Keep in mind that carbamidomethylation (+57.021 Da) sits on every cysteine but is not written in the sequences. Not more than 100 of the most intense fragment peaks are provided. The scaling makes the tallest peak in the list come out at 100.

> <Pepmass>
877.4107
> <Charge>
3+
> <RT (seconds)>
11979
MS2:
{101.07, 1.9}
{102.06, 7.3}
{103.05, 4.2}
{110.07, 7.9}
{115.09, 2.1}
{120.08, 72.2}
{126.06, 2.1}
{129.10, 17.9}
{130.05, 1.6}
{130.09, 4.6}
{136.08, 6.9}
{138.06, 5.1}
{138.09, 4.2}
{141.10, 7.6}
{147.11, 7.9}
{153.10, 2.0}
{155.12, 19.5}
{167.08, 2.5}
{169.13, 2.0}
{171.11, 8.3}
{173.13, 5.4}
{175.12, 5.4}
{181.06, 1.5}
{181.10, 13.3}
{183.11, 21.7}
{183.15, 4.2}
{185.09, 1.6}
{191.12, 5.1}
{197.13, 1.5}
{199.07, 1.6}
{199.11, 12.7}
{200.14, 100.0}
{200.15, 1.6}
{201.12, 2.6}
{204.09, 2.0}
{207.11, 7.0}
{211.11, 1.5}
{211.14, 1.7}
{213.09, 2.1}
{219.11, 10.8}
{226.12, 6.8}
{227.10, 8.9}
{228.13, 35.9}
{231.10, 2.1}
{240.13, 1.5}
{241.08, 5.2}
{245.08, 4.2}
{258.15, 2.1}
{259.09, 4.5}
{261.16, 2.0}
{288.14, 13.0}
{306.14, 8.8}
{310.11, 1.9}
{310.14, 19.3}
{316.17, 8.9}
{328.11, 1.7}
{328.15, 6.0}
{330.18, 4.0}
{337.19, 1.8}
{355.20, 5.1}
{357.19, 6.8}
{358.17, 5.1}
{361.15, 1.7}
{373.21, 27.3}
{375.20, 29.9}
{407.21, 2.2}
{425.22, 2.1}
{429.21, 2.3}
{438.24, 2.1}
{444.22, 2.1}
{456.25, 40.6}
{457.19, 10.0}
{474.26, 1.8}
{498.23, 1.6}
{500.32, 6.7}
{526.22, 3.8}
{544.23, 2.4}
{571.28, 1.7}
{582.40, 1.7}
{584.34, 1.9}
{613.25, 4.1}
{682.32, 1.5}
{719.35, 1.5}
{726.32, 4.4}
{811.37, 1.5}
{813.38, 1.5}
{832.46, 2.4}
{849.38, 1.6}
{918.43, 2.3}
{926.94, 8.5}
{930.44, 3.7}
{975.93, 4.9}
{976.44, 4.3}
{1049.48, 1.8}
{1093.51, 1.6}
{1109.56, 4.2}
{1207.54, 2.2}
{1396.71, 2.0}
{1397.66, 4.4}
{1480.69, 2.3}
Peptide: NLFASFPTEESSINYTFKT[+79.9663]PEK - 99%
Bond coverage: 10 of 21
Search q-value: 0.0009
Fragment assignments: a2 (200.14) | imm F (120.08) | y4-H3PO4 (456.25) | b2 (228.13) | b3 (375.20) | y3 (373.21) | int. SI-H2O (183.11) | int. PTE-H2O (310.14) | y1-H2O (129.10) | int. PT-H2O (181.10) | int. FAS-H2O (288.14) | int. PT (199.11) | int. FA (219.11) | int. PTEE (457.19) | int. PE (227.10) | int. FAS (306.14) | y16-H3PO4(2+) (926.94) | int. PT-CO (171.11) | y1 (147.11) | imm E (102.06) | imm Y (136.08) | b3-H2O (357.19) | int. PTE (328.15) | int. SI-CO (173.13) | int. EE-H2O (241.08) | int. FA-CO (191.12) | b3-NH3 (358.17) | y3-H2O (355.20) | y16(2+) (975.93) | y1-NH3 (130.09) | int. EE (259.09) | y9-H3PO4 (1109.56) | y7 (930.44) | int. SI (201.12) | int. PTEES (544.23) | y7-H3PO4 (832.46) | b4-NH3 (429.21) | y9 (1207.54) | y2-H2O (258.15) | int. TE-H2O (213.09) | int. TE (231.10) | int. LF (261.16) | y12-H3PO4 (1396.71) | y5-H3PO4 (584.34) | y17(2+) (1049.48) | y8 (1093.51) | y6-H2O (811.37) | b2-NH3 (211.11) | y5 (682.32)

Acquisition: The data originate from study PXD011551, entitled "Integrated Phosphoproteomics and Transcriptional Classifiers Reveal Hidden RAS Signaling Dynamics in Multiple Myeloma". Organism(s): Homo sapiens. Recorded for this sample: health: multiple myeloma; strain: MM.1S; extract: phosphopeptide enrichment (Fe3+-IMAC). Enzyme used for proteolysis: trypsin. The peptide ions were fragmented by HCD; the mass spectrometer was Q Exactive Plus.